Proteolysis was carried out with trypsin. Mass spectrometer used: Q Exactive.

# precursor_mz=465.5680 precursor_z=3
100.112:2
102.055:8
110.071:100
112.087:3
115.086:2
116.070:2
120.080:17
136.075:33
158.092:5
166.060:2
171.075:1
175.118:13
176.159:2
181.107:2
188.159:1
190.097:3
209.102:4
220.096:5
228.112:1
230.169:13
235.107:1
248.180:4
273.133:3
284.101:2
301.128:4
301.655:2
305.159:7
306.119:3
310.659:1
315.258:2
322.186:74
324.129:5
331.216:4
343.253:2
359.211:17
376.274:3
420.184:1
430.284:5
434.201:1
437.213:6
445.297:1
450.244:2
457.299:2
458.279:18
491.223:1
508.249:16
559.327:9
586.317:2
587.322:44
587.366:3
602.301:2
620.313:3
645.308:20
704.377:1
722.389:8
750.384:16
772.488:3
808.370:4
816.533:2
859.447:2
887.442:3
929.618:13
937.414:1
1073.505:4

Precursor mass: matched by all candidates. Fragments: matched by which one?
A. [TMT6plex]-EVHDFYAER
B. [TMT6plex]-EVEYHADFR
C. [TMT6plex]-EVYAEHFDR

Result: B, [TMT6plex]-EVEYHADFR.

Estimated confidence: 0.99
Fragment annotation:
102.06  E immonium
110.07  H immonium
112.09  R-NH3 immonium
120.08  F immonium
136.08  Y immonium
158.09  y1-NH3
175.12  y1
181.11  HA-CO internal
209.10  HA internal
230.17  cleaved tag
273.13  YH-CO internal
301.13  YH internal
305.16  y2-NH3
322.19  y2
324.13  HAD internal
331.22  a1
359.21  b1
420.18  y3-NH3
430.28  a2
437.21  y3
458.28  b2
491.22  y4-NH3
508.25  y4
559.33  a3
587.32  b3
645.31  y5
722.39  a4
750.38  b4
808.37  y6
859.45  a5
887.44  b5
937.41  y7
1073.51  b7